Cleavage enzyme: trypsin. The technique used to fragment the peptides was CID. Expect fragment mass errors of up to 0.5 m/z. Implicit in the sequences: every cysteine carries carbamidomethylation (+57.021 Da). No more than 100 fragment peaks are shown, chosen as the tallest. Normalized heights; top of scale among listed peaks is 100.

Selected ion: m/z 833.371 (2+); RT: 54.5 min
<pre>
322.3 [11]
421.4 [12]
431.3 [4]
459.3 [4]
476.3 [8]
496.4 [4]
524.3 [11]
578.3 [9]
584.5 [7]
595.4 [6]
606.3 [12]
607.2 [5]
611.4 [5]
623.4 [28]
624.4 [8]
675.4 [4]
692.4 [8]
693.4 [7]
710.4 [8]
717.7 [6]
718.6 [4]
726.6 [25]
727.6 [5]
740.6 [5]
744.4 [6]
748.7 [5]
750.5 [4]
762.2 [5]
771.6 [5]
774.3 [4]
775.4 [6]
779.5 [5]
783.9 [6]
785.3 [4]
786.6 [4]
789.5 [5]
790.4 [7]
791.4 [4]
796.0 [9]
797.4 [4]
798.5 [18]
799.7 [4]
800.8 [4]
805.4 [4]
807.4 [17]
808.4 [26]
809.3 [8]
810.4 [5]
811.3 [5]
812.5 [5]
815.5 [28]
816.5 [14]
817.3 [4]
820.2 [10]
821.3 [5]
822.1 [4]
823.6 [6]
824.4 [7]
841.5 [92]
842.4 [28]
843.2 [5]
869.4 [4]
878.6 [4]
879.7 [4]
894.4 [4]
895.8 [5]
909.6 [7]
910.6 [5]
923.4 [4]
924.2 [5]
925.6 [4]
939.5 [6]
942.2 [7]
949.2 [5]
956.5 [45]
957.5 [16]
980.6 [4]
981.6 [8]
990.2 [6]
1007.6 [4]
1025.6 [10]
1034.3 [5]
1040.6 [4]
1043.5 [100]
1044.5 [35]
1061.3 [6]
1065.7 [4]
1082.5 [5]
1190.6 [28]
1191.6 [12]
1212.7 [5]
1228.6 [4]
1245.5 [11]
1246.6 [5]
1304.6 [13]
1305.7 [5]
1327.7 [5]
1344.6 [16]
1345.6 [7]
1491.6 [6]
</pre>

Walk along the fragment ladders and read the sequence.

The neutral mass calculated from the precursor m/z 833.371 and charge 2+ is 1664.727 Da.

We read the y series from the C-terminus, starting from water plus a proton (19.018):
y2 322.3: +303.3 = a gap consistent with F + R, or M(+15.99) + R
y4 584.5: +262.2 = a gap consistent with D + F, or D + M(+15.99), or M + M, or V + Y
y5 744.4: +159.9 = C(+57.02)
y6 841.5: +97.1 = P
y7 956.5: +115.0 = D
y8 1043.5: +87.0 = S
y9 1190.6: +147.1 = F
y10 1304.6: +114.0 = N
Subtracting the last y ion from MH+: 361.1 = an unread stretch

The b-ion series, read from the N-terminus, with a start of 1.007 (one proton):
b? 476.3: +475.3 = an unread stretch
b? 623.4: +147.1 = F
b? 710.4: +87.0 = S
b? 1082.5: +372.1 = a gap consistent with W + W
b? 1245.5: +163.0 = Y
b? 1344.6: +99.1 = V
b? 1491.6: +147.0 = F
Gap from the last b ion to MH+ - H2O: 156.1 = R

Partial sequence: <gap 361.1>NFSDPCYVFR.

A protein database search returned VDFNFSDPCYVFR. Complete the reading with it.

Gap 361.1 -> VDF (361.164)
Peptide mass: 1664.729 Da (calculated).

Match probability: 0.99
Fragment ions:
ion	m/z
y(2)+	322.3
y(3)+ or y(6)++	421.4
b(4)-NH3+	459.3
b(4)+	476.3
y(4)+	584.5
b(5)-NH3+	606.3
b(5)-NH3+ isotope	607.2
b(5)+	623.4
b(5)+ isotope	624.4
b(6)-H2O+	692.4
b(6)+	710.4
y(11)++	726.6
y(5)+	744.4
y(12)++	783.9
a(7)+	797.4
b(7)-H2O+	807.4
b(7)-NH3+	808.4
b(7)-NH3+ isotope	809.3
y(6)+	841.5
y(6)+ isotope	842.4
y(7)-NH3+	939.5
y(7)+	956.5
y(7)+ isotope	957.5
y(8)+	1043.5
y(8)+ isotope	1044.5
b(9)+	1082.5
y(9)+	1190.6
y(9)+ isotope	1191.6
b(10)-NH3+	1228.6
b(10)+	1245.5
b(10)+ isotope	1246.6
y(10)+	1304.6
y(10)+ isotope	1305.7
b(11)-NH3+	1327.7
b(11)+	1344.6
b(11)+ isotope	1345.6
b(12)+	1491.6